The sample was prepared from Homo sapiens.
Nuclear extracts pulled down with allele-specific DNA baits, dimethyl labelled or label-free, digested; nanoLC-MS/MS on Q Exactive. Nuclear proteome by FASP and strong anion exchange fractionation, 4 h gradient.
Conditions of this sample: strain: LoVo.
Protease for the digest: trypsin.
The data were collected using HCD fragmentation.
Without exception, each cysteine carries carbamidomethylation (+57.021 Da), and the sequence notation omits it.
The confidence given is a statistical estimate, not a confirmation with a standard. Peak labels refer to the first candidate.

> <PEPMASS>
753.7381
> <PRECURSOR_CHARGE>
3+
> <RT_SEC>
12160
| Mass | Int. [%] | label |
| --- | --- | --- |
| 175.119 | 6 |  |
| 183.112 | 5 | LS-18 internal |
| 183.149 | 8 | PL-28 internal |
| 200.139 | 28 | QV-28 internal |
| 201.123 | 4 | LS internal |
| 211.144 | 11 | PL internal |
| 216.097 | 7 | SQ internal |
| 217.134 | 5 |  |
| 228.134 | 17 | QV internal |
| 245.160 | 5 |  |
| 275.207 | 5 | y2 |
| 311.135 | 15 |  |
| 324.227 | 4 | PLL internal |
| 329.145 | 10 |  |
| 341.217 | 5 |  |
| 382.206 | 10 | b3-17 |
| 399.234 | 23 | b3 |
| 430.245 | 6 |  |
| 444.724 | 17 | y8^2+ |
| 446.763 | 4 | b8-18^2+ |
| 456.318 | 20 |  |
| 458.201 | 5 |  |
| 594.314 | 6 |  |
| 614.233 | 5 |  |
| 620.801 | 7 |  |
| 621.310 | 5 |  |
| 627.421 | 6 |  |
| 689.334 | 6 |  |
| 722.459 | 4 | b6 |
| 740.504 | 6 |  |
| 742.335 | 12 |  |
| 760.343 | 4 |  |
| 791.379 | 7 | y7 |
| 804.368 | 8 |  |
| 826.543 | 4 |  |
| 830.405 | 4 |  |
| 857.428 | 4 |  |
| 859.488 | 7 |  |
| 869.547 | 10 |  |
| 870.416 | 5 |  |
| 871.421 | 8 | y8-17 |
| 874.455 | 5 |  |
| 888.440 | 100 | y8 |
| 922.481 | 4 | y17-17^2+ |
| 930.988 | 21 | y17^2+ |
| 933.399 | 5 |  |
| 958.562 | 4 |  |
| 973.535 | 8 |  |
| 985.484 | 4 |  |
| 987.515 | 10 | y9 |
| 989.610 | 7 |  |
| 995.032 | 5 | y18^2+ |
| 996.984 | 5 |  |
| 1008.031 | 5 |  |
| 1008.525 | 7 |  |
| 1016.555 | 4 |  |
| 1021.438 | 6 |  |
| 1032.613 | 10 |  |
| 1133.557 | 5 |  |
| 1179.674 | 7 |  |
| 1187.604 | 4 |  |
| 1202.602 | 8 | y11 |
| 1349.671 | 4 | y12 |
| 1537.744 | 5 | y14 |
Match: [Carbamyl]-NIKPLLSTFSQVPGSENEKK (0.90)
Modified residues: carbamylation on the N-terminus; Chemical formula: C99H163N27O33; Share of listed intensity explained: 55%; Cleavages seen: 9 of 19; Protein: THO complex subunit 1 (THOC1, Q96FV9); Precursor neutral mass: 2258.192 Da; Residues whose order the peaks leave open: N1-I2, P4-L6, S7-T8, S10-Q11, G14-E18